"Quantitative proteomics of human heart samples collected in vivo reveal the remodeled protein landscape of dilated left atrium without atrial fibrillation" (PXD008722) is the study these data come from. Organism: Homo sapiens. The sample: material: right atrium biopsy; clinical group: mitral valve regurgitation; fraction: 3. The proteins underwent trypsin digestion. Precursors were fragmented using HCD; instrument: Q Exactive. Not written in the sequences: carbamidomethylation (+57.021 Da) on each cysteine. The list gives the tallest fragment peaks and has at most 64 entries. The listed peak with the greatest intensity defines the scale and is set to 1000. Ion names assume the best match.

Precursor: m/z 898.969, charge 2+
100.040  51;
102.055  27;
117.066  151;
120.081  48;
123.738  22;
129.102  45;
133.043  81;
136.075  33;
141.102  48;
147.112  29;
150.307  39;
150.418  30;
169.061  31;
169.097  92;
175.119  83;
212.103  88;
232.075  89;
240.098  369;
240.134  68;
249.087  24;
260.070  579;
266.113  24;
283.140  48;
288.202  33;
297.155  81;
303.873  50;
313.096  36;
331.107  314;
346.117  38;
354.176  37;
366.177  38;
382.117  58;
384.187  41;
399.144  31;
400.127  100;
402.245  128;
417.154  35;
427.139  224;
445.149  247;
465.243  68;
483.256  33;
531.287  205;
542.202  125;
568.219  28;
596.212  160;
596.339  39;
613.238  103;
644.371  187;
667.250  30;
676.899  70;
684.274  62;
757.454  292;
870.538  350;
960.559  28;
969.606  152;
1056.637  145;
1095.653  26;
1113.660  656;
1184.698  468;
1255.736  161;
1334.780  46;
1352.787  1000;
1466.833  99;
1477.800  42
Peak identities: 175.119 -> y1 +R, 288.202 -> y2 +L, 402.245 -> y3 +N, 531.287 -> y4 +E, 644.371 -> y5 +L, 757.454 -> y6 +L, 870.538 -> y7 +I, 969.606 -> y8 +V, 1056.637 -> y9 +S, 1113.660 -> y10 +G, 1184.698 -> y11 +A, 1255.736 -> y12 +A, 1352.787 -> y13 +P, 676.899 -> y13^2, 1466.833 -> y14 +N, 100.040 -> b1 +(fo)-A, 260.070 -> b2 +C, 331.107 -> b3 +A, 445.149 -> b4 +N, 542.202 -> b5 +P, 613.238 -> b6 +A, 684.274 -> b7 +A, 1095.653 -> y10-H2O, 1334.780 -> y13-H2O, 313.096 -> b3-H2O, 427.139 -> b4-H2O, 596.212 -> b6-NH3, 667.250 -> b7-NH3, 232.075 -> a2, 417.154 -> a4, 141.102 -> internal-PA-CO, 169.097 -> internal-PA, 212.103 -> internal-NP, 240.134 -> internal-PAA, 283.140 -> internal-ANP, 297.155 -> internal-PAAG, 346.117 -> internal-CAN, 354.176 -> internal-ANPA, 384.187 -> internal-PAAGS, 483.256 -> internal-PAAGSV, 102.055 -> immonium E, 133.043 -> immonium C(cam)
Candidate: (fo)-ACANPAAGSVILLENLR
Assignment confidence: favoured, 80%
Lower-ranked matches: something else [outside chance, 20%]
Precursor neutral mass: 1795.923 Da